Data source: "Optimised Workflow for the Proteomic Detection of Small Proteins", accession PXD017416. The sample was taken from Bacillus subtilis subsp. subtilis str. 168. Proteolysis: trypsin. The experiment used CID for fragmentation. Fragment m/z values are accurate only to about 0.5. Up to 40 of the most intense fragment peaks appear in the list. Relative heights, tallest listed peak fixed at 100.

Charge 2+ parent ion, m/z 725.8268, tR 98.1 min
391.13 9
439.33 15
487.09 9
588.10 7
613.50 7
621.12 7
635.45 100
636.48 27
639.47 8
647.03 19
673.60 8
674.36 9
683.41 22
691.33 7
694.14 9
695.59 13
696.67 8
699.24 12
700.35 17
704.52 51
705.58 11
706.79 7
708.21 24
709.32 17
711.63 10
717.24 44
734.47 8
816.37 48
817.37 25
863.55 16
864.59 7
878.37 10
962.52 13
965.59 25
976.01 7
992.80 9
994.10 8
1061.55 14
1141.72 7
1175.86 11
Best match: [Carbamyl]-DWDQEVPVYEK
Certainty: very likely
Calculated monoisotopic mass: 1449.6412 Da
Matched intensity: 43%
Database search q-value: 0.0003
Protein's organism: Bacillus subtilis
Measured neutral mass: 1449.639 Da
Residues whose order the peaks leave open: W2-Q4, P7-V8, Y9-K11
Fragment annotation:
y3 439.33
y5 635.45
y6 734.47
y7 863.55
y10^2+ 647.03
b6 816.37
b5-H2O 699.24
b5-NH3 700.35
y5 M+1 636.48
b6 M+1 817.37
y7 M+1 864.59